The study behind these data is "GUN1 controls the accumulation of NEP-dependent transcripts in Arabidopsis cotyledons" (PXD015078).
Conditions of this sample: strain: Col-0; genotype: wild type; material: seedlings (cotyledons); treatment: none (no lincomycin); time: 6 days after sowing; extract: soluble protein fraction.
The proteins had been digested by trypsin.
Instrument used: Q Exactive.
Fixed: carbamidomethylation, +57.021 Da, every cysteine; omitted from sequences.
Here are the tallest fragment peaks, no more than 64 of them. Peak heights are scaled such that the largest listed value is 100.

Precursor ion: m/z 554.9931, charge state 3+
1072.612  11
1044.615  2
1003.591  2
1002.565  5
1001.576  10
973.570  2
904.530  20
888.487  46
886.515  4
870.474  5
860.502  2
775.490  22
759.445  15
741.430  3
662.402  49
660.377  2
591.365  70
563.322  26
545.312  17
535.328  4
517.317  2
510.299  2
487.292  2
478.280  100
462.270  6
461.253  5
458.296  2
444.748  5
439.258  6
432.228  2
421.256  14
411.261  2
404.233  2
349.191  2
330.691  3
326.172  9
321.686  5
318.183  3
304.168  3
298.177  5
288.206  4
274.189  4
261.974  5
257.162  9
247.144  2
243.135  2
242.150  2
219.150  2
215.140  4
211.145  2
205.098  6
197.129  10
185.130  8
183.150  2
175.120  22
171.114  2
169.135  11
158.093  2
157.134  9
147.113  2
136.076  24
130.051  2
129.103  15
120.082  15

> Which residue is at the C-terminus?
Arginine, i.e. R.

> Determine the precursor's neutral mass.
With 1.00728 as the proton mass, (m/z − 1.00728) × 3 = 1661.957 Da.

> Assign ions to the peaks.
120.082 → F immonium
136.076 → Y immonium
157.134 → int LA-CO
158.093 → y1-NH3
169.135 → int PV-CO
171.114 → int GL
175.120 → y1
185.130 → int LA
197.129 → int PV
205.098 → int GF
215.140 → int LT
219.150 → int FV-CO
242.150 → int ALG
243.135 → int EL
247.144 → int FV
257.162 → y2-NH3
274.189 → y2
298.177 → int TPV
304.168 → int GFV
318.183 → int LGF
321.686 → b6-H2O^2
326.172 → int PVE
330.691 → b6^2
349.191 → b3
404.233 → y3-NH3
411.261 → int LTPV
421.256 → y3
439.258 → int PVEL
444.748 → b8^2
461.253 → y4-NH3
462.270 → b4
478.280 → y4
510.299 → int PVELA
535.328 → a5
545.312 → b5-H2O
563.322 → b5
591.365 → y5
660.377 → b6
662.402 → y6
741.430 → b7-H2O
759.445 → b7
775.490 → y7
870.474 → b8-H2O
886.515 → y8-H2O
888.487 → b8
904.530 → y8
1001.576 → b9
1003.591 → y9
1044.615 → a10
1072.612 → b10

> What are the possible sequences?
KYGLTPVELALGFVR
Confidence in the match: 99%